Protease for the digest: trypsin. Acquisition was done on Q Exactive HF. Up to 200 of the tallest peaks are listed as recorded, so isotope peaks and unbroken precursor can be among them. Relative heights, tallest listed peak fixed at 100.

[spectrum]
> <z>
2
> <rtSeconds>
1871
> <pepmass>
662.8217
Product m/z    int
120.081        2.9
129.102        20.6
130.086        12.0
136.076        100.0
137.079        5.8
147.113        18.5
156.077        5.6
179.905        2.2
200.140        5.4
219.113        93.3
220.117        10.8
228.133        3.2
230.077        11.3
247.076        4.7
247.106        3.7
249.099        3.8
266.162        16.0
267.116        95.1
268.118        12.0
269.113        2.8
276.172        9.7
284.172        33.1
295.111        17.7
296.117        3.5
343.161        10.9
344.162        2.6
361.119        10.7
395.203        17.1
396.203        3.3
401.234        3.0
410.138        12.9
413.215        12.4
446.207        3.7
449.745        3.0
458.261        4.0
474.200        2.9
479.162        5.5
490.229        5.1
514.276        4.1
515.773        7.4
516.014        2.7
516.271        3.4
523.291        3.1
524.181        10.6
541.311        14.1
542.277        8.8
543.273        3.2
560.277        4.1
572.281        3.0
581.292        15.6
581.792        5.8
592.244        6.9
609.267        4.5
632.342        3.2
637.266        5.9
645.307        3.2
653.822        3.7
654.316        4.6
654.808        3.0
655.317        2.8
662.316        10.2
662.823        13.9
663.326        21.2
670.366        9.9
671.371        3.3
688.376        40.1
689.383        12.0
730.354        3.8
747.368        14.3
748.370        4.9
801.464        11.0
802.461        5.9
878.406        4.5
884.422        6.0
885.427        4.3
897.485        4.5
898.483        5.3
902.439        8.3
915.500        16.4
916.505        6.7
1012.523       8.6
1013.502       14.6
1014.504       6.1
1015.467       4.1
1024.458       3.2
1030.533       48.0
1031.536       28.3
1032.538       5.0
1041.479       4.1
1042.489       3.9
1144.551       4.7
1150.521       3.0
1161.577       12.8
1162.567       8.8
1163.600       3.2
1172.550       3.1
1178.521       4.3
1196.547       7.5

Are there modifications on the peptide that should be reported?
None to report.

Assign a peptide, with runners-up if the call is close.
YMDNIFKEHK
Match confidence: very high

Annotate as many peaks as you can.
120.081 (immonium F), 129.102 (y1-18), 130.086 (y1-17), 136.076 (immonium Y), 137.079 (immonium Y M+1), 147.113 (y1), 200.140 (int. NI-28), 228.133 (int. NI), 230.077 (int. DN), 247.076 (int. MD), 266.162 (y2-18), 267.116 (a2), 268.118 (a2 M+1), 276.172 (int. FK), 284.172 (y2), 295.111 (b2), 296.117 (b2 M+1), 343.161 (int. DNI), 344.162 (int. DNI M+1), 361.119 (int. MDN), 395.203 (y3-18), 396.203 (y3-18 M+1), 401.234 (y6^2), 410.138 (b3), 413.215 (y3), 449.745 (y7-17^2), 458.261 (y7^2), 474.200 (int. MDNI), 490.229 (int. DNIF), 515.773 (y8^2), 516.271 (y8^2 M+1), 523.291 (y4-18), 524.181 (b4), 541.311 (y4), 572.281 (y9-18^2), 581.292 (y9^2), 581.792 (y9^2 M+1), 609.267 (a5), 637.266 (b5), 653.822 (parent-18^2), 654.316 (parent-17^2), 662.823 (parent^2), 663.326 (parent^2 M+1), 670.366 (y5-18), 671.371 (y5-18 M+1), 688.376 (y5), 689.383 (y5 M+1), 801.464 (y6), 802.461 (y6 M+1), 897.485 (y7-18), 898.483 (y7-17), 915.500 (y7), 916.505 (y7 M+1), 1012.523 (y8-18), 1013.502 (y8-17), 1014.504 (y8-17 M+1), 1024.458 (b8-17), 1030.533 (y8), 1031.536 (y8 M+1), 1032.538 (y8 M+2), 1041.479 (b8), 1042.489 (b8 M+1), 1144.551 (y9-17), 1161.577 (y9), 1178.521 (b9)

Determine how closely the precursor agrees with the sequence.
Compared with the calculated m/z (662.8214), the error amounts to +0.5 ppm.

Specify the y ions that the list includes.
y1, y2, y3, y4, y5, y6, y7, y8 and y9.